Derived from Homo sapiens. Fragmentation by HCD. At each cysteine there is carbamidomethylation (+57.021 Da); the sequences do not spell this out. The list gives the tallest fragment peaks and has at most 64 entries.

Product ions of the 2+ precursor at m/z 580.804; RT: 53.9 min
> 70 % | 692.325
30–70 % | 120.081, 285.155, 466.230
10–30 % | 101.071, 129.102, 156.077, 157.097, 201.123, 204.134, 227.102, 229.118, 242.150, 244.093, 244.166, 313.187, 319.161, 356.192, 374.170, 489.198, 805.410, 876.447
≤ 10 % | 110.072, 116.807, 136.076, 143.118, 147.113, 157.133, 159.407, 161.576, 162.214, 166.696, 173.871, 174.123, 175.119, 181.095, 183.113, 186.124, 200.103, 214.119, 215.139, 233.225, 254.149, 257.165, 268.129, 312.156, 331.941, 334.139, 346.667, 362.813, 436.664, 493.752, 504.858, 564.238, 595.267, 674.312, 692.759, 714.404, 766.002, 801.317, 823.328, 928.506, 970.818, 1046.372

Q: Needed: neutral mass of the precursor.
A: 1159.593 Da = 2 × (m/z − 1.00728).

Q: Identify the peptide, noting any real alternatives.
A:
1. [Carbamyl]-IQALPEFDGK (prob. 99%)

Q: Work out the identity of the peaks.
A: {"147.113": "y1 +K", "204.134": "y2 +G", "319.161": "y3 +D", "466.230": "y4 +F", "595.267": "y5 +E", "692.325": "y6 +P", "346.667": "y6²⁺", "805.410": "y7 +L", "876.447": "y8 +A", "157.097": "b1 +[Carbamyl]-I", "285.155": "b2 +Q", "356.192": "b3 +A", "186.124": "y2-H2O", "674.312": "y6-H2O", "493.752": "y9-H2O²⁺", "268.129": "b2-NH3", "129.102": "a1", "200.103": "int QA", "227.102": "int PE", "313.187": "int QAL", "374.170": "int PEF", "489.198": "int PEFD", "101.071": "Q immonium", "120.081": "F immonium"}

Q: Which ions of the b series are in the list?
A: b1, b2 and b3.

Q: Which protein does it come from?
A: Putative endoplasmin-like protein (HSP90B2P, Q58FF3), residues 216 to 225 (other genes whose proteins hold it: 1).